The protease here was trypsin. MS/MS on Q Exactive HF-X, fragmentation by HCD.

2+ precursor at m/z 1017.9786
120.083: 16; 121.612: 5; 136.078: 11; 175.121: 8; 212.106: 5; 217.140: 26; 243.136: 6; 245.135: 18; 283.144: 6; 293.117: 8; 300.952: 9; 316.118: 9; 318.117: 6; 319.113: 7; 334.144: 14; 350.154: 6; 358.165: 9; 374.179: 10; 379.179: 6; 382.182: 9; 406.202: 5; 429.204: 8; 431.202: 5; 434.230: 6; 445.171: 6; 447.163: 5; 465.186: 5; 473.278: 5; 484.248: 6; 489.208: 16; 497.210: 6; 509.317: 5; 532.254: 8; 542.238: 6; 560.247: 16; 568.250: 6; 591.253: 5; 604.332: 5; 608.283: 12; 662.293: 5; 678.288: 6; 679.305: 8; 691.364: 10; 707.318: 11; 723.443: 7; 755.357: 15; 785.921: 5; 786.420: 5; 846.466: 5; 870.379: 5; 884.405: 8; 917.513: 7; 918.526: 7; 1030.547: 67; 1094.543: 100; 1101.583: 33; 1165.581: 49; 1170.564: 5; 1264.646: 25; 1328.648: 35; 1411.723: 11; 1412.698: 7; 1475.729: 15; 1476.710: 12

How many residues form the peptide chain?
The peptide has 18 residues.

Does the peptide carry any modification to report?
Yes. Present: oxidation on M17.

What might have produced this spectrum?
MLEDAFYAPLEFGTAGM[+15.9949]R
Posterior probability: 0.99

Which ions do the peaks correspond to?
y10	1094.543
y10-CH4SO	1030.547
y11	1165.581
y12	1328.648
y11-CH4SO	1101.583
a2	217.140
y12-CH4SO	1264.646
b2	245.135
F immonium	120.083
b5	560.247
b4	489.208
y13	1475.729
y7	755.357
internal-DAF	334.144
Y immonium	136.078
b6	707.318
y13-CH4SO	1411.723
b3	374.179
y7-CH4SO	691.364
internal-LED	358.165
internal-AFY	382.182
internal-EDA	316.118
internal-LEDA	429.204
a5	532.254
y8	884.405
y1	175.121
y3	379.179
internal-LE	243.136
internal-DAFY	497.210
b5-H2O	542.238
b7	870.379

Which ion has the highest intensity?
It is y10 at m/z 1094.543: the last 10 residues (PLEFGTAGMR), charge 1+.

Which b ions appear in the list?
b2, b3, b4, b5, b6 and b7.

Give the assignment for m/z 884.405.
Assignment for m/z 884.405: y8, i.e. the last 8 residues (EFGTAGMR), charge 1+.